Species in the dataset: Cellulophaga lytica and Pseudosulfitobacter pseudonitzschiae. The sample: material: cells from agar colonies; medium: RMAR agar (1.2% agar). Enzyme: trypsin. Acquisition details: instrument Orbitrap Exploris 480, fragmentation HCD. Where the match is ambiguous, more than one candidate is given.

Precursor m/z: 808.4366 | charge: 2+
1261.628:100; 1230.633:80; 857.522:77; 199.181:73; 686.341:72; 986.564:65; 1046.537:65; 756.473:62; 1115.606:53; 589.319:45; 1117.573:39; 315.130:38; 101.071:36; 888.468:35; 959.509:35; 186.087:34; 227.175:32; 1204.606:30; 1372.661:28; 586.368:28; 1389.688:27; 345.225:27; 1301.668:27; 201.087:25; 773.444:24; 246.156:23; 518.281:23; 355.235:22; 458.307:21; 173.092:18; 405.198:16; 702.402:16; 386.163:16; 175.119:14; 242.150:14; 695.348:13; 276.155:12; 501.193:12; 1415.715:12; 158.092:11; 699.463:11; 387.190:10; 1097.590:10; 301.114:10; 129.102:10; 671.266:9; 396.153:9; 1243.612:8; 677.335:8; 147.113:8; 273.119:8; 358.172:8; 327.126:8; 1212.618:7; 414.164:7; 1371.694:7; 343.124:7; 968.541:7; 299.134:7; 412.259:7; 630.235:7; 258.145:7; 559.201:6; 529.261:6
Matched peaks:
- y1+ +K, 147.113
- y2+ +E, 276.155
- y3+ +E, 405.198
- y4+ +L, 518.281
- y5+ +A, 589.319
- y6+ +I, 702.402
- y7+ +A, 773.444
- y8+ +D, 888.468
- y9+ +A, 959.509
- y10+ +S, 1046.537
- y11+ +A, 1117.573
- y12+ +S, 1204.606
- y13+ +G, 1261.628
- y14+ +Q, 1389.688
- y14++, 695.348
- b2+ +II, 227.175
- b3+ +Q, 355.235
- b4+ +G, 412.259
- y1-H2O+, 129.102
- y2-H2O+, 258.145
- y3-H2O+, 387.190
- y13-H2O+, 1243.612
- y14-NH3+, 1372.661
- y14-H2O++, 686.341
- a2+, 199.181
- QG-CO internal, 158.092
- QG internal, 186.087
- IQ internal, 242.150
- QGS internal, 273.119
- Imm-Q, 101.071
Best match: IIQGSASADAIALEEK, 0.99
PTMs: none; Elemental formula: C69H118N18O26; Monoisotopic mass: 1614.8465 Da; Precursor error: +7.5 ppm; Explained intensity: 54%; Cleavages seen: 14 of 15; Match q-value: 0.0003; Observed mass: 1614.859 Da; Residues the ladder does not order: none